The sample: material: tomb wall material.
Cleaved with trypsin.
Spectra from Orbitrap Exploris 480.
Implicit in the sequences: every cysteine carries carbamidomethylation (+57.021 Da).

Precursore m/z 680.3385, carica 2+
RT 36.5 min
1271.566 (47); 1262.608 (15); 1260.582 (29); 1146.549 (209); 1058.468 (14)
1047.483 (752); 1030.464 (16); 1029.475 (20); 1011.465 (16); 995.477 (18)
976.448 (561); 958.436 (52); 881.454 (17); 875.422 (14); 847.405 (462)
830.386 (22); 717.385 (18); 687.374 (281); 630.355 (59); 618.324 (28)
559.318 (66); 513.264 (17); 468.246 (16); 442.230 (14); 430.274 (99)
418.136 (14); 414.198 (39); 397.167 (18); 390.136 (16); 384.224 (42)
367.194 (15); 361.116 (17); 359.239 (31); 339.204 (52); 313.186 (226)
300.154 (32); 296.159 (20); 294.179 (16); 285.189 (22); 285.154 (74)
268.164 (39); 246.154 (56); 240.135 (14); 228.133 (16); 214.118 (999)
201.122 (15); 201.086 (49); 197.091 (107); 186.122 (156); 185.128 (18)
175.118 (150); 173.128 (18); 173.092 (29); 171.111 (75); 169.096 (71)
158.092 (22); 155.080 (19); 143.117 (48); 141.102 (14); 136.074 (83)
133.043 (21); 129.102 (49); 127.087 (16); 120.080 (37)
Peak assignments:
* 214.118 = b(2)
* 1047.483 = y(10)
* 976.448 = y(9)
* 847.405 = y(8)
* 687.374 = y(7)
* 313.186 = b(3)
* 1146.549 = y(11)
* 186.122 = a(2)
* 175.118 = y(1)
* 197.091 = b(2)-NH3
* 430.274 = y(4)
* 171.111 = int. VA
* 285.154 = int. NVA
* 559.318 = y(5)
* 630.355 = y(6)
* 246.154 = y(2)
* 958.436 = y(9)-H2O
* 201.086 = int. AE
* 143.117 = int. VA-CO
* 384.224 = b(4)
* 414.198 = int. NVAE
* 300.154 = int. VAE
* 359.239 = y(3)
* 173.092 = int. AE-CO
* 1260.582 = y(12)
* 285.189 = a(3)
* 158.092 = y(1)-NH3
* 830.386 = y(8)-NH3
* 133.043 = Imm-C(cam)
* 1029.475 = y(10)-H2O
* 296.159 = b(3)-NH3
* 185.128 = int. AL
* 361.116 = int. AEC
* 513.264 = b(5)
* 1030.464 = y(10)-NH3
* 367.194 = b(4)-NH3
* 418.136 = int. AECG
Suggested sequence: VNVAECGAEALAR (prob. 99%)
PTMs: only the fixed ones | Precursor error: +0.9 ppm | Order not fixed by the main ion series: none